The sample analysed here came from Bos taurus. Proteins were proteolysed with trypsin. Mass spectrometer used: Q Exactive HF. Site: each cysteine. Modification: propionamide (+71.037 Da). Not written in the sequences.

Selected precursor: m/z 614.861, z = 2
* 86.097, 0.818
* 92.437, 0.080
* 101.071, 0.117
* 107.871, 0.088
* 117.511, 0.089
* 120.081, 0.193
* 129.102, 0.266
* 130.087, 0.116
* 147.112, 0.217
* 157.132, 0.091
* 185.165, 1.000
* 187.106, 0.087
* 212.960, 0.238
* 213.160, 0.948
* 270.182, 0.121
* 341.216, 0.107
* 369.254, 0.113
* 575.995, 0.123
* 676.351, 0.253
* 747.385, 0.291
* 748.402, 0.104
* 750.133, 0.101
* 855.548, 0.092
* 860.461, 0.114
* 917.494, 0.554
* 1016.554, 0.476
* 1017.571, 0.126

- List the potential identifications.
  VLVGLASEELAK
Confidence in the match: high, 99%
Other contenders: none in contention

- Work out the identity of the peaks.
  86.10 -> Imm-L/I, 129.10 -> y1-H2O, 130.09 -> y1-NH3, 147.11 -> y1, 185.17 -> a2, 213.16 -> b2, 270.18 -> int(LVG), 341.22 -> int(VGLA), 369.25 -> b4, 676.35 -> y6, 747.39 -> y7, 860.46 -> y8, 917.49 -> y9, 1016.55 -> y10

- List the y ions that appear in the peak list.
  y1, y6, y7, y8, y9 and y10.

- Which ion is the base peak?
  That's a2 at m/z 185.165, in other words the first 2 residues (VL), charge 1+, minus CO.

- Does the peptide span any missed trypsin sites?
  No missed sites.